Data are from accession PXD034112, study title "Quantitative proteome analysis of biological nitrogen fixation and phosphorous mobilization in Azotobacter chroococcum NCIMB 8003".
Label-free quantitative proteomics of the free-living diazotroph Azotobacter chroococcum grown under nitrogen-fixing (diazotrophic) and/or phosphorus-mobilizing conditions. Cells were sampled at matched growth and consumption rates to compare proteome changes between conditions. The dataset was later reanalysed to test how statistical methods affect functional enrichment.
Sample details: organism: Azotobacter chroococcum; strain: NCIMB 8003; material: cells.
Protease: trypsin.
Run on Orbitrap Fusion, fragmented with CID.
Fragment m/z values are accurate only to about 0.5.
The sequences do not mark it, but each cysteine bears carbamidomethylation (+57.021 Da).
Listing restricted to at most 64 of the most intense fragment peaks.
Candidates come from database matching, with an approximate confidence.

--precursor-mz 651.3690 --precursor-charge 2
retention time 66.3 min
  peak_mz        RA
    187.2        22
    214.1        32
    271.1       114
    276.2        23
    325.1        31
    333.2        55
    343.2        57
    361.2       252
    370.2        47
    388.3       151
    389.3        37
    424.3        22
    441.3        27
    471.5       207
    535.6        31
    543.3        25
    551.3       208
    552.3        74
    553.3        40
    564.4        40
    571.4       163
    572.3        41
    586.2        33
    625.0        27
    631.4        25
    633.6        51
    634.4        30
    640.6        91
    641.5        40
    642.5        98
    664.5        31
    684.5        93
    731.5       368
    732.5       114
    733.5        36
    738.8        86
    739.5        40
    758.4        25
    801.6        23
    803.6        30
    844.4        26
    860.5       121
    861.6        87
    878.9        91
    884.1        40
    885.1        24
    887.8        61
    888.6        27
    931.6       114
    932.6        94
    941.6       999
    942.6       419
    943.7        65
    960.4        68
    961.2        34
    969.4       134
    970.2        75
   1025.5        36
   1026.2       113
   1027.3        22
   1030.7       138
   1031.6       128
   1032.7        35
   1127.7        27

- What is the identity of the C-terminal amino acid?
  Lysine (K).

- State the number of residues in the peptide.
  The peptide has 12 residues.

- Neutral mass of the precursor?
  Subtract 1.00728 from the m/z and multiply the result by 2: 1300.723 Da.

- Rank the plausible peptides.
  SSGEPIPNLLFK
Certainty: confident

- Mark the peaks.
  214.1,b3-H2O
276.2,y2-H2O
333.2,a4
343.2,b4-H2O
361.2,b4
471.5,y8++
543.3,a6
564.4,y10++
571.4,b6
572.3,b6 M+1
642.5,prec-H2O++
731.5,y6
732.5,y6 M+1
941.6,y8
942.6,y8 M+1

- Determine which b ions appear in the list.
  b4 and b6.

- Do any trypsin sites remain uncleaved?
  None.